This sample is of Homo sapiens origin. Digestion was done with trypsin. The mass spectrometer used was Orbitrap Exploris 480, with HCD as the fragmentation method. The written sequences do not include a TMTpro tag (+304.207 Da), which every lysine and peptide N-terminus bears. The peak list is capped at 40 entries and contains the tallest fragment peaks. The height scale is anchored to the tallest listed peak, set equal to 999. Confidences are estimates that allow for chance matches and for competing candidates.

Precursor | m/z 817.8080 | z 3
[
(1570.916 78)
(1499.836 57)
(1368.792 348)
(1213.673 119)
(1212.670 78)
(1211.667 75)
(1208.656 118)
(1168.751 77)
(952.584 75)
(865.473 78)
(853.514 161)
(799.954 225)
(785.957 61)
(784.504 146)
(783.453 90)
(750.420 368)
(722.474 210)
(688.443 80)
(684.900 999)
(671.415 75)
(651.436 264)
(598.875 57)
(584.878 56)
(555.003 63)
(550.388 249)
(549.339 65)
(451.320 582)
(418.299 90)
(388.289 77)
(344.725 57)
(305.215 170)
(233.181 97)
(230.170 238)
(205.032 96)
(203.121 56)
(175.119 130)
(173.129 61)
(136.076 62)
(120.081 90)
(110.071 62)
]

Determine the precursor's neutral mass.
Mass (neutral) 2450.402 Da, computed as (m/z − 1.00728) × 3.

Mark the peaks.
y1 = 451.32, y2 = 550.39, y3 = 651.44, y4 = 722.47, y5 = 853.51, y6 = 952.58, b1 = 418.30, b3 = 688.44, b3++ = 344.73, b8++ = 549.34, b9++ = 598.88, b11 = 1368.79, b11++ = 684.90, b12 = 1499.84, b12++ = 750.42, b13++ = 799.95, b14++ = 865.47, b3-NH3 = 671.42, b4-NH3 = 784.50, intact tag = 305.22

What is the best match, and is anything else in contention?
LNRLPAAGVGDMVMATVK
Confidence: 99%